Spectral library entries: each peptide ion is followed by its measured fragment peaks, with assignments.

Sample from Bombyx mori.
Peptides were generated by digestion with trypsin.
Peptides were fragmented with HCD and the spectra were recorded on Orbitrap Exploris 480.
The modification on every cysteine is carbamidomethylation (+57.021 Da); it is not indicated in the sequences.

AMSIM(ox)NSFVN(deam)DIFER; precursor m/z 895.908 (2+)
155.119 3
159.092 4
173.129 25 SI-CO internal
175.091 29 a2+
175.120 33 y1+
180.102 11
197.129 3
201.124 9 SI internal
203.085 29 b2+
217.064 4
219.081 6 MS internal
244.166 7
261.127 6 IM(ox) internal
262.087 20 M(ox)N internal
272.107 39 b3-H2O+
277.118 3 FE internal
290.118 39 b3+
304.163 9 y2+
314.155 5
330.148 4 SIM(ox)-H2O internal
331.103 3
348.160 12 SIM(ox) internal
349.115 7
357.197 8
360.159 3
375.216 5
385.192 15 b4-H2O+
403.203 4 b4+
434.205 4 y3-NH3+
451.233 18 y3+
462.203 4 SIM(ox)N internal
478.175 3
486.241 4 b5-CH4SO+
532.220 4
549.232 4
550.239 4 b5+
564.317 44 y4+
679.344 58 y5+
687.314 3 b7-CH4SO+
748.362 3
776.350 3
777.346 8 y6-NH3+
794.370 100 y6+
832.381 4
863.916 4 prec-CH4SO++
878.448 4
879.423 4
893.439 56 y7+
1040.508 46 y8+
1109.533 5 y9-H2O+
1127.540 39 y9+
1223.588 4
1224.561 13 y10-NH3+
1241.584 50 y10+
1297.594 4
1298.606 4
1307.604 7
1324.620 32 y11-CH4SO+
1371.603 5 y11-NH3+
1388.620 21 y11+
1437.704 4 y12-CH4SO+
1524.743 6 y13-CH4SO+
1525.737 6 y13-CH4SO+ M+1
1588.715 4
Confidence: 0.99

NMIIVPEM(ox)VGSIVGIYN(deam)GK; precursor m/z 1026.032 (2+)
159.092 5
169.134 3
170.093 13
175.120 7
183.150 3
199.181 9 II-CO internal
204.135 10 y2+
214.119 3
218.097 25 a2+
227.103 4 PE internal
227.176 9 II internal
245.132 3 MI internal
246.092 55 b2+
247.091 3
300.138 3
319.163 11 y3+
327.206 5
331.181 9 a3+
342.150 4 b3-NH3+
345.160 5
359.176 100 b3+
374.139 10 PEM(ox) internal
413.226 3
430.249 3
455.238 3 b4-NH3+
458.244 7
472.261 32 b4+
473.207 6 VPEM(ox) internal
482.226 13 y4+
530.229 4 PEM(ox)VG internal
571.332 3 b5+
617.262 4 PEM(ox)VGS internal
652.332 14 y6+
712.339 6
730.347 5
740.877 5 y14++
741.374 6 y14++ M+1
751.403 12 y7+
765.416 4
811.405 3
829.416 9
845.437 4
864.491 4 y8+
886.438 5
935.533 3
951.509 3
976.480 5
999.519 7
1008.543 11 y10+
1098.592 4
1107.613 4 y11+
1162.587 3
1213.614 4
1246.618 3
1254.643 3 y12+
1277.612 6
1398.745 3
1416.744 24 y14-CH4SO+
1462.720 3 y14-H2O+
1480.740 31 y14+
1515.809 4 y15-CH4SO+
1516.795 4
1579.809 6 y15+
1580.792 4
Confidence: 0.99

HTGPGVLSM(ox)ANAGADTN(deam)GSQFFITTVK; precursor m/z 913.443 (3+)
217.084 6 DT internal
226.119 5
239.114 12 b2+
246.181 6 y2+
251.102 6
279.098 5
286.141 6
292.129 5
347.230 9 y3+
366.196 5 b8-H2O++
385.210 7
407.154 7
439.715 8 b9-H2O++
448.279 26 y4+
484.237 4 b10++
494.300 11
520.284 5
531.275 7 b6-H2O+
532.259 4 b11-H2O++
541.259 5 b11++
548.280 4
549.279 20 b6+
561.365 12 y5+
563.245 8
565.296 5
567.773 6 b12-H2O++
575.829 20
576.777 16 b12++
596.773 5 b13-NH3++
605.295 5 b13++
644.360 4 b7-H2O+
657.359 46
658.354 9
662.364 23 b7+
672.349 6 y12++
676.331 10
708.435 14 y6+
731.392 7 b8-H2O+
749.394 8 b8+
756.434 10
815.401 5
820.423 6
855.500 18 y7+
878.420 6 b9-H2O+
896.429 14 b9+
967.469 10 b10+
983.562 7 y8+
1017.513 6 b11-CH4SO+
1053.594 15
1070.589 13 y9+
1081.516 11 b11+
1127.615 12 y10+
1150.650 100
1152.546 9 b12+
1209.582 5 b13+
1242.639 27 y11+
1261.682 8
1280.616 7 b14+
1343.691 16 y12+
1395.648 5 b15+
1440.703 5 y13-H2O+
1458.719 16 y13+
1529.755 5 y14+
1586.776 12 y15+
Confidence: 0.99